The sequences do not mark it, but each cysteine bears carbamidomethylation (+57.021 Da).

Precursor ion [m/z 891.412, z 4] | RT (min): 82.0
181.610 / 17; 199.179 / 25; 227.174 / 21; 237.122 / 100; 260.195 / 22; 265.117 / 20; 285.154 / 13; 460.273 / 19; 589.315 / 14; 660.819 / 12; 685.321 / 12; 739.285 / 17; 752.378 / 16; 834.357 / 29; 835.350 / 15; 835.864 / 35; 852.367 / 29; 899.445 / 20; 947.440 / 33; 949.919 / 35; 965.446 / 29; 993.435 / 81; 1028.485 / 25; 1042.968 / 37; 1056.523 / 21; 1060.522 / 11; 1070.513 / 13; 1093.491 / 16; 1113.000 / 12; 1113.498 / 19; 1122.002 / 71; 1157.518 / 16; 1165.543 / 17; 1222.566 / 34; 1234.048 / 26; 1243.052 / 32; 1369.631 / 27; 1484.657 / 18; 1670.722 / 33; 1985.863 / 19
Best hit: TYGSNSELLLGNAGTVSDLGEDFGHEFYEAELK 99%
PTMs: none
Formula: C157H232N38O57
Matched intensity: 93%
Backbone bonds with an ion: 22 of 32
Observed mass: 3561.619 Da
Peak labels:
* 237.122 = a2
* 993.435 = y17²⁺
* 1122.002 = y20²⁺
* 1042.968 = y18²⁺
* 949.919 = y16²⁺
* 835.864 = y14²⁺
* 1222.566 = y10
* 1670.722 = y14
* 947.440 = b9-H2O
* 1243.052 = y23²⁺
* 965.446 = b9
* 834.357 = b8-H2O
* 852.367 = b8
* 1369.631 = y11
* 1234.048 = y23-H2O²⁺
* 199.179 = int LL-CO
* 1028.485 = y8
* 260.195 = y2
* 227.174 = int LL
* 899.445 = y7
* 265.117 = b2
* 460.273 = y4
* 1985.863 = y17
* 1113.498 = y20-NH3²⁺
* 1484.657 = y12
* 739.285 = b7
* 1165.543 = y9
* 752.378 = y6
* 1093.491 = y19²⁺
* 1157.518 = y21²⁺
* 589.315 = y5
* 285.154 = int LGN
* 1113.000 = y20-H2O²⁺
* 685.321 = y11²⁺
* 1060.522 = b10-H2O

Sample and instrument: enzyme=trypsin. The fragmentation method was HCD, and the measurements were made on Orbitrap Fusion Lumos.